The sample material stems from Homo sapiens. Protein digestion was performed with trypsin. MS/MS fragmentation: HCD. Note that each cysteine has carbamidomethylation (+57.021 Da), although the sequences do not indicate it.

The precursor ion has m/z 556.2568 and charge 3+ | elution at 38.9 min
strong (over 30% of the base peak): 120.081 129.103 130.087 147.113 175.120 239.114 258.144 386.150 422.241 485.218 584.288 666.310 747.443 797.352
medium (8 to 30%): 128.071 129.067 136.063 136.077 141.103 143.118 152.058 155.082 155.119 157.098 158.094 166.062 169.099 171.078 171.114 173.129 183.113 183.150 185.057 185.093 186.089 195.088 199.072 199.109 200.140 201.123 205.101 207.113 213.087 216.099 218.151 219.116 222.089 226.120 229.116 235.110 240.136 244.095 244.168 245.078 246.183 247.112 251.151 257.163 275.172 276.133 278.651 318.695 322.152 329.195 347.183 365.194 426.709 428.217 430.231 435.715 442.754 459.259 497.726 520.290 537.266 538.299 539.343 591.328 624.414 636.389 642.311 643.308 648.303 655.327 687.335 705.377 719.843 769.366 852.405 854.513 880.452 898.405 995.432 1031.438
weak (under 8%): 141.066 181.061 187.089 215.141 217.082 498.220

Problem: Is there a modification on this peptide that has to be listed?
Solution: Yes. On the peptide: oxidation on M3.

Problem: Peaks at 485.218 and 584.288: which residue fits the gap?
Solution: Difference 99.070, in line with valine (V) (residue mass 99.068).

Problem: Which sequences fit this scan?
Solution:
1. THM(ox)VVANTMEDFQK | 0.99

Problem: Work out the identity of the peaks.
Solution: {"129.103": "y1-H2O", "120.081": "imm(F)", "666.310": "y5", "147.113": "y1", "485.218": "b4", "130.087": "y1-NH3", "239.114": "b2", "386.150": "b3", "584.288": "b5", "797.352": "y6", "422.241": "y3", "258.144": "y2-NH3", "655.327": "b6", "537.266": "y4", "648.303": "y5-H2O", "143.118": "VA-CO internal", "898.405": "y7", "769.366": "b7", "216.099": "NT internal", "852.405": "b8-H2O", "275.172": "y2", "276.133": "FQ internal", "219.116": "M(ox)V-CO internal", "171.114": "VA internal", "257.163": "y2-H2O", "186.089": "AN internal", "245.078": "ED internal", "247.112": "M(ox)V internal", "591.328": "b6-CH4SO", "520.290": "b5-CH4SO", "426.709": "b8-H2O^2", "435.715": "b8^2", "322.152": "b3-CH4SO", "158.094": "AN-CO internal", "217.082": "ED-CO internal"}